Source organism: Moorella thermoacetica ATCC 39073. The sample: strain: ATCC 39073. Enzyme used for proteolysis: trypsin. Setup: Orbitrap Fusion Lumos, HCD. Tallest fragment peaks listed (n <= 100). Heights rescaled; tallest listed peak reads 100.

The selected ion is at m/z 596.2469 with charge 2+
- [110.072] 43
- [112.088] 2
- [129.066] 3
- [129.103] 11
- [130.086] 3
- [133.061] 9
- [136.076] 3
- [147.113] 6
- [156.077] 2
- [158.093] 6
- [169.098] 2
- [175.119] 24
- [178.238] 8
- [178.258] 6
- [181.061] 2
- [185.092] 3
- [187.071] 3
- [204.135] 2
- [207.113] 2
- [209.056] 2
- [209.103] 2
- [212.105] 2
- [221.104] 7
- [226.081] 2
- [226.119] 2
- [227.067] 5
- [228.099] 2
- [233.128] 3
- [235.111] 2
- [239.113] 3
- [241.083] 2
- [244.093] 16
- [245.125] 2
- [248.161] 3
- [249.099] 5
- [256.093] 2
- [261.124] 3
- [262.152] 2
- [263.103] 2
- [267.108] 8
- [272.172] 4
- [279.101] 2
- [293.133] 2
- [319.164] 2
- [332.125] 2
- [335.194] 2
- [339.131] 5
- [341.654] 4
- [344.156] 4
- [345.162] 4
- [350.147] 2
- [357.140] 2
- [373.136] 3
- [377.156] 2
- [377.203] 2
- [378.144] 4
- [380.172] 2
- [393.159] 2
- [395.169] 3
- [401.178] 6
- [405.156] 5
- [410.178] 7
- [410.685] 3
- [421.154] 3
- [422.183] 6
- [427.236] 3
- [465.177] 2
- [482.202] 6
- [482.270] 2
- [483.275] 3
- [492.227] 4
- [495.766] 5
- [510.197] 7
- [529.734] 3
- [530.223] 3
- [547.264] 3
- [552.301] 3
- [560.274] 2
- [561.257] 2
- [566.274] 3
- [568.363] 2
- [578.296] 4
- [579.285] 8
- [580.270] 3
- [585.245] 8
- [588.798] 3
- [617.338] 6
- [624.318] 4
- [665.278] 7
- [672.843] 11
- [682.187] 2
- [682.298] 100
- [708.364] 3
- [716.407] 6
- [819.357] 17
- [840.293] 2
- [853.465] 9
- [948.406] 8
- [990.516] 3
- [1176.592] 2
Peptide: DQEHPYC(cam)SR
Confidence: confident, 99%
Modified residues: carbamidomethylation on C7
Molecular formula: C48H70N16O18S
Calculated mass: 1190.4775 Da
Error: +1.5 ppm
Matched intensity: 58%
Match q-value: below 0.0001
Measured neutral mass: 1190.479 Da
Order not fixed by the main ion series: D1-Q2
Peaks accounted for: 175.119 (y1), 262.152 (y2), 422.183 (y3), 585.245 (y4), 682.298 (y5), 341.654 (y5^2+), 819.357 (y6), 410.178 (y6^2+), 948.406 (y7), 244.093 (b2), 373.136 (b3), 510.197 (b4), 158.093 (y1-NH3), 245.125 (y2-NH3), 405.156 (y3-NH3), 665.278 (y5-NH3), 401.178 (y6-H2O^2+), 529.734 (y8-H2O^2+), 530.223 (y8-NH3^2+), 226.081 (b2-H2O), 227.067 (b2-NH3), 482.202 (a4), 233.128 (int PY-CO), 239.113 (int EH-CO), 249.099 (int EH-H2O), 261.124 (int PY), 267.108 (int EH), 377.156 (int QEH-H2O), 395.169 (int QEH), 421.154 (int PYC(cam)), 110.072 (immonium H), 112.088 (immonium R-NH3), 136.076 (immonium Y)